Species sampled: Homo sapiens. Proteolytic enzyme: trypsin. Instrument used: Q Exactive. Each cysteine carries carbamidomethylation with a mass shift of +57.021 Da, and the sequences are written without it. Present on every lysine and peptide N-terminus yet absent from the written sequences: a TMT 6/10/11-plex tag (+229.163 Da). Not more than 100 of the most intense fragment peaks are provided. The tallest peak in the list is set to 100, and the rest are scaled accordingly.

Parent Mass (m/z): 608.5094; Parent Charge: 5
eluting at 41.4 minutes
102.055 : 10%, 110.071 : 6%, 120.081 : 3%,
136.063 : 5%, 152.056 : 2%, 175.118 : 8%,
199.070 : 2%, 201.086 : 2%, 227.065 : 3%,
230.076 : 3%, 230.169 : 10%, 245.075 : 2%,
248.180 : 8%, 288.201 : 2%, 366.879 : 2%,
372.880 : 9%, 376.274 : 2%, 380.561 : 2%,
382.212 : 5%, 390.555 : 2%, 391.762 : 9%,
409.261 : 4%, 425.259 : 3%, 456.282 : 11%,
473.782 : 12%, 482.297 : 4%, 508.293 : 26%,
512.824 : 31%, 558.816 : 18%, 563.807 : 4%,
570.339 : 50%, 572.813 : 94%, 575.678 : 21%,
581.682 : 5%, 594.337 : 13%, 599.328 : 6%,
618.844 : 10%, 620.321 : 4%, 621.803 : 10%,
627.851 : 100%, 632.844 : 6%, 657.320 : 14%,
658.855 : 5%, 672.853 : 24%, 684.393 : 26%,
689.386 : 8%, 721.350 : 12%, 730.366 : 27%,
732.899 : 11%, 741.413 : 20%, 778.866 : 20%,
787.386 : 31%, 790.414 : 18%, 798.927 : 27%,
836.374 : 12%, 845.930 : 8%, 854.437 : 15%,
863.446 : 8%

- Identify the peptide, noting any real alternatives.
  KETES[Phospho]EAEDNLDDLEKHLR
Estimated probability: 98%

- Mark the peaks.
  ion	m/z
y1 +R	175.12
y2 +L	288.20
y3 +H	425.26
y4²⁺ +K	391.76
y5²⁺ +E	456.28
y6²⁺ +L	512.82
y7²⁺ +D	570.34
y7³⁺	380.56
y8²⁺ +D	627.85
y9²⁺ +L	684.39
y10²⁺ +N	741.41
y11²⁺ +D	798.93
y12²⁺ +E	863.45
b3²⁺ +KET	409.26
b4²⁺ +E	473.78
b6²⁺ +S[Phospho]E	621.80
b7²⁺ +A	657.32
b10²⁺ +EDN	836.37
y8-H2O²⁺	618.84
y10-NH3²⁺	732.90
y11-NH3²⁺	790.41
y12-H2O²⁺	854.44
b5-H3PO4²⁺	508.29
b6-H3PO4²⁺	572.81
b8-H3PO4²⁺	672.85
b9-H3PO4²⁺	730.37
b10-H3PO4²⁺	787.39
internal-EA	201.09
internal-ED-H2O	227.07
internal-DN	230.08
internal-ED	245.08
E immonium	102.06
H immonium	110.07
cleaved tag	230.17

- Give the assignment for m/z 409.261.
  m/z 409.261 corresponds to b3²⁺, i.e. the first 3 residues (KET), charge 2+.